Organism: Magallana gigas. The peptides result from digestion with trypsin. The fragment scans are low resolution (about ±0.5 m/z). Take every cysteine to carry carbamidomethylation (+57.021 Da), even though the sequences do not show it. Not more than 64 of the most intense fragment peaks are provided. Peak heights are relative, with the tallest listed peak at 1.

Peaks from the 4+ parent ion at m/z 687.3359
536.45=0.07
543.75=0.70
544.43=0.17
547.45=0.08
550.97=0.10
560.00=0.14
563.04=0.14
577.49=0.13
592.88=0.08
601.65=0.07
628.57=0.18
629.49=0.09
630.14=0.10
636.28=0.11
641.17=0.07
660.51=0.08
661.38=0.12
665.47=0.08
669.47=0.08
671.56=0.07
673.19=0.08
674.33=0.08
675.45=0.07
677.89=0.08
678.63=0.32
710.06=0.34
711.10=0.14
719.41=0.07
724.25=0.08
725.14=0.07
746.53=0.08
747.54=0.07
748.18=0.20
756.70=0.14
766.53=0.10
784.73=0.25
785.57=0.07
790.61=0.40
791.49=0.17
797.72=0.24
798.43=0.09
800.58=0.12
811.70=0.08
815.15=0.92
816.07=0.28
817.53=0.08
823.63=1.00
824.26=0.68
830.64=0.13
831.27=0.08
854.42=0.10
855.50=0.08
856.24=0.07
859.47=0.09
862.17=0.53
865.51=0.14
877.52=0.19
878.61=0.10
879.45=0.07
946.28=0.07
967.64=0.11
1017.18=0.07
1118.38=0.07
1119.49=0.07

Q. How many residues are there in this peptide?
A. 25 residues in total.

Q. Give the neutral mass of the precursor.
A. Mass (neutral) 2745.314 Da, computed as (m/z − 1.00728) × 4.

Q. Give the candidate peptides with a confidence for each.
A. YDVQAHVGFTPLYMAAQEGHADVVK
Estimated confidence: 99%

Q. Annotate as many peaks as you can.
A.
y15^3 543.75
b10^2 560.00
y11^2 563.04
y16^3 or b5 577.49
y12^2 628.57
y19^3 678.63
y13^2 710.06
y20^3 724.25
b13^2 746.53
y14^2 766.53
y22^3 790.61
y15^2 815.15
y23^3 823.63
y8 854.42
y24^3 862.17
y16^2 865.51
y18^2 967.64
y19^2 1017.18
b10 1118.38

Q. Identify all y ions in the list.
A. y8, y11, y12, y13, y14, y15, y16, y18, y19, y20, y22, y23 and y24.